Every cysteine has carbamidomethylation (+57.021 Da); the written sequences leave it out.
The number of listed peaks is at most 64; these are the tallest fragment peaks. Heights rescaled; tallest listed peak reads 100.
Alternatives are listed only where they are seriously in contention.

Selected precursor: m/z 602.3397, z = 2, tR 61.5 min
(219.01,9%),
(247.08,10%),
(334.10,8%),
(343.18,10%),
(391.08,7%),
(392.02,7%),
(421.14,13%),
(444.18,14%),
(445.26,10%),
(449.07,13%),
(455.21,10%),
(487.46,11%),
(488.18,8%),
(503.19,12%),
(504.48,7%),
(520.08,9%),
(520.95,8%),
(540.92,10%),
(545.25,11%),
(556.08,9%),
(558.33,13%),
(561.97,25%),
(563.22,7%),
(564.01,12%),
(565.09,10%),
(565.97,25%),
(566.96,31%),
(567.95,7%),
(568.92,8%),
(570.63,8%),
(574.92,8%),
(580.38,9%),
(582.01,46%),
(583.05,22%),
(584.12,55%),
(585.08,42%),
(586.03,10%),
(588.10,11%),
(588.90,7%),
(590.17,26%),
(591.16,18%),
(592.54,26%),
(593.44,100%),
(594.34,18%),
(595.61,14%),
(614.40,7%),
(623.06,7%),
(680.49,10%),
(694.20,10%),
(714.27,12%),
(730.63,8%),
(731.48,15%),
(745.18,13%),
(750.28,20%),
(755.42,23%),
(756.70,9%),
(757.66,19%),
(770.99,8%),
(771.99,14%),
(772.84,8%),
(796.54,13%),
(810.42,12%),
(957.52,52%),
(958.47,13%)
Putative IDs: {"VFSDPITGLVR": 0.95}
Modified residues: none
Calculated monoisotopic mass: 1202.6659 Da
Mass error: -0.9 ppm
Intensity explained: 26%
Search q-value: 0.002
Annotation:
| m/z | ion |
|---|---|
| 593.44 | p-H2O++ |
| 957.52 | y9+ |
| 755.42 | y7+ |
| 444.18 | y4+ |
| 958.47 | y9+ isotope |
| 421.14 | a4+ |
| 449.07 | b4+ |
| 545.25 | y5+ |
| 247.08 | b2+ |
| 219.01 | a2+ |
| 334.10 | b3+ |

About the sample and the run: Protein digestion was performed with trypsin. Fragment ions were generated by CID. MS2 resolution: low (0.5 m/z tolerance).